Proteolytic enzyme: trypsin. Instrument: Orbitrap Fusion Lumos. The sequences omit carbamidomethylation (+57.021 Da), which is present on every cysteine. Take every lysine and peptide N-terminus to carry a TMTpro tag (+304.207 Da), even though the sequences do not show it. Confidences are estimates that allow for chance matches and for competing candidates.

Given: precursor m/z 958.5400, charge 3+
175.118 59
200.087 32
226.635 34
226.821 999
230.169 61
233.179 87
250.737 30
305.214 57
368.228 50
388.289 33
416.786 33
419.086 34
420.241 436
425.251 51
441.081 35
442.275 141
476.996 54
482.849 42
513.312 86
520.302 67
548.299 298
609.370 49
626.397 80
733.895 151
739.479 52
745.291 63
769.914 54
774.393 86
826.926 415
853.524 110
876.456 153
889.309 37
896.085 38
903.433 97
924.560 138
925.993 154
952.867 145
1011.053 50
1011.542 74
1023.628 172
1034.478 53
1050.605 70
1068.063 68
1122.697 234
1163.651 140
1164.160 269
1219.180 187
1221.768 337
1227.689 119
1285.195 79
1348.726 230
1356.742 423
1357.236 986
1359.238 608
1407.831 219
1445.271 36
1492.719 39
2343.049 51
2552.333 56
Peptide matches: {"DQPEEMKADVVVANILAGPLR": 0.99}
Chemical formula: C114[13C]14H215N29[15N]4O38S
Explained intensity: 54%
Cleavages seen: 16 of 20
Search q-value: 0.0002
Order taken from the database: P3-E4, A8-D9, G18-L20
Labelled peaks:
| m/z | ion |
|---|---|
| 175.118 | y(1) |
| 442.275 | y(4) |
| 513.312 | y(5) |
| 626.397 | y(6) |
| 739.479 | y(7) |
| 853.524 | y(8) |
| 924.560 | y(9) |
| 1023.628 | y(10) |
| 1122.697 | y(11) |
| 1221.768 | y(12) |
| 1407.831 | y(14) |
| 1050.605 | y(17)(2+) |
| 1163.651 | y(19)(2+) |
| 1227.689 | y(20)(2+) |
| 420.241 | b(1) |
| 548.299 | b(2) |
| 774.393 | b(4) |
| 903.433 | b(5) |
| 1034.478 | b(6) |
| 733.895 | b(7)(2+) |
| 826.926 | b(9)(2+) |
| 876.456 | b(10)(2+) |
| 925.993 | b(11)(2+) |
| 1011.053 | b(13)(2+) |
| 1068.063 | b(14)(2+) |
| 368.228 | y(3)-17 |
| 425.251 | y(4)-17 |
| 609.370 | y(6)-17 |
| 1219.180 | y(20)-17(2+) |
| 1285.195 | b(19)-17(2+) |
| 520.302 | a(2) |
| 952.867 | prec-17(3+) |
| 305.214 | intact tag |
| 1164.160 | y(19)(2+)+i |